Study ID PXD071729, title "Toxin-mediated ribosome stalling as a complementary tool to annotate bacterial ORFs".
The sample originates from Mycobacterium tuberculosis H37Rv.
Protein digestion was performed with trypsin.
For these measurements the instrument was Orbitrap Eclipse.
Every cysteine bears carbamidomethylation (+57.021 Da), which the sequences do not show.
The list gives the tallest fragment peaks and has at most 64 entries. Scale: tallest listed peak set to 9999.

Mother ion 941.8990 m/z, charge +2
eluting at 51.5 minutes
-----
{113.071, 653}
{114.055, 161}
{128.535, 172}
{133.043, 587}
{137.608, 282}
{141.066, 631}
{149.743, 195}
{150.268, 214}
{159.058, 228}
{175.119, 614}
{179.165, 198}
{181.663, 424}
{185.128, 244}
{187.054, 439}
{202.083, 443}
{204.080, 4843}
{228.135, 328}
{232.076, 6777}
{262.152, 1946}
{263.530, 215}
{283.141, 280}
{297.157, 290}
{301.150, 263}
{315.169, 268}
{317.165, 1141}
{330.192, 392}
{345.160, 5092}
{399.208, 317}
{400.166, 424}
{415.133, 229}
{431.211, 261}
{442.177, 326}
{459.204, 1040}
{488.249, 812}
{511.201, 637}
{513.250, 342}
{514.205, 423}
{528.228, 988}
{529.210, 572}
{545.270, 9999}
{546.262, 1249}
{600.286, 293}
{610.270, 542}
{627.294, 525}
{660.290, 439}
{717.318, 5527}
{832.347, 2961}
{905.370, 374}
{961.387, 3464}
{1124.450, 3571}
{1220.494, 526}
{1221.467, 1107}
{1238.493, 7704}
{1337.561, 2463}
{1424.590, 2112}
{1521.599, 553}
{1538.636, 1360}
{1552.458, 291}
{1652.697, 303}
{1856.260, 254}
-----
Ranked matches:
1. CAINSVNYEDGDGPESR	firm
Mods: only the fixed ones; Calculated monoisotopic mass: 1881.7799 Da; Precursor error: +1.9 ppm; Organism: Mycobacterium tuberculosis; Neutral mass: 1881.783 Da; Order not fixed by the main ion series: C1-A2, P14-E15
Fragment matches: 133.04 -> a1, 175.12 -> y1, 185.13 -> int. AI, 202.08 -> int. NS, 204.08 -> a2, 228.14 -> int. IN, 232.08 -> b2, 262.15 -> y2, 283.14 -> int. NSV-H2O, 297.16 -> int. INS-H2O, 301.15 -> int. NSV, 315.17 -> int. INS, 317.17 -> a3, 345.16 -> b3, 431.21 -> a4, 442.18 -> b4-NH3, 459.20 -> b4, 488.25 -> y4, 528.23 -> b5-H2O, 529.21 -> b5-NH3, 545.27 -> y5, 627.29 -> b6-H2O, 660.29 -> y6, 717.32 -> y7, 832.35 -> y8, 961.39 -> y9, 1124.45 -> y10, 1220.49 -> y11-H2O, 1221.47 -> y11-NH3, 1238.49 -> y11, 1337.56 -> y12, 1424.59 -> y13, 1521.60 -> y14-NH3, 1538.64 -> y14